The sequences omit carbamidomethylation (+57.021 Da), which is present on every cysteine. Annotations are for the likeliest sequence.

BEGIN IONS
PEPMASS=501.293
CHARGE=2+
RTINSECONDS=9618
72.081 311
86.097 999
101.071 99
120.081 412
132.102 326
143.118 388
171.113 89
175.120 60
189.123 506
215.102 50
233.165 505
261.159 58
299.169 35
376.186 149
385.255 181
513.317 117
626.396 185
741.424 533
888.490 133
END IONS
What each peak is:
86.097,immonium L/I
101.071,immonium Q
120.081,immonium F
175.120,y1
233.165,a2
261.159,b2
376.186,b3
385.255,y3
513.317,y4
626.396,y5
741.424,y6
888.490,y7
Peptide: LFDIQPLR
Match confidence: 0.99
Could also be: none found
Mods: none
Monoisotopic mass: 1000.5706 Da
Share of listed intensity explained: 67%
Backbone bonds with an ion: 6 of 7
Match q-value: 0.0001
Species: Pseudomonas putida
Stretches of unproven order: P6-L7

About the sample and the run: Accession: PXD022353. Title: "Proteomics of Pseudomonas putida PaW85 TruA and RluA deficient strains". This one is from Pseudomonas putida KT2440. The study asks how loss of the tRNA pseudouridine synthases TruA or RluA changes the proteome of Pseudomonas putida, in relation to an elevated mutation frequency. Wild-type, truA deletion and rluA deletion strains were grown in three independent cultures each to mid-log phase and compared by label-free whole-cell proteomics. Sample conditions: strain: PaW85 (KT2440 isogenic); material: whole cells; genotype: truA deletion; medium: M9 glucose + casamino acids; time: mid-log phase. Digest: trypsin. Instrument used: LTQ Orbitrap XL.